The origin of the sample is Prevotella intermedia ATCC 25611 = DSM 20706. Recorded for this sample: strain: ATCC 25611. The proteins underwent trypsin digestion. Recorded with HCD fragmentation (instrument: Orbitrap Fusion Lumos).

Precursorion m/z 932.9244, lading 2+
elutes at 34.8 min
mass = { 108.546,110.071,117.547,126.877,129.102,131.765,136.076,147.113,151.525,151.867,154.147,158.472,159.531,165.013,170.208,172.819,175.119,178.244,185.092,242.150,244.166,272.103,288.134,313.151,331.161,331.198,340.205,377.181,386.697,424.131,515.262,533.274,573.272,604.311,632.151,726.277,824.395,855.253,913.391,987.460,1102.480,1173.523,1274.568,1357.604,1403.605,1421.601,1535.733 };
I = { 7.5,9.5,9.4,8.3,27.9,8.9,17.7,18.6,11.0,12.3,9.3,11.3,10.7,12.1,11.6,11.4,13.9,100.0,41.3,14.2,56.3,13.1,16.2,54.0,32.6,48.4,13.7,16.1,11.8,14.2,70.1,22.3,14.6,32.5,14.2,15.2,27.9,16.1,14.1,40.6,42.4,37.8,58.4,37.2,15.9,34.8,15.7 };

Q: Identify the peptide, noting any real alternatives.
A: TTQIM(ox)TADYGYAW(ox)SPK
Confidence: 90%

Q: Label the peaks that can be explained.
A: y1 147.113; y2 244.166; y3 331.198; y4 533.274; y5 604.311; y7 824.395; y8 987.460; y9 1102.480; y10 1173.523; y11 1274.568; y12 1421.601; b3 331.161; y1-H2O 129.102; y4-H2O 515.262; y12-CH4SO 1357.604; y12-H2O 1403.605; b2-H2O 185.092; b3-H2O 313.151; b5-H2O 573.272; int(QI) 242.150; immonium Y 136.076

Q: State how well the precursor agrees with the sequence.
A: We calculate m/z 932.9247, so the error is -0.4 ppm.

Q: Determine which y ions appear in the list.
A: y1, y2, y3, y4, y5, y7, y8, y9, y10, y11 and y12.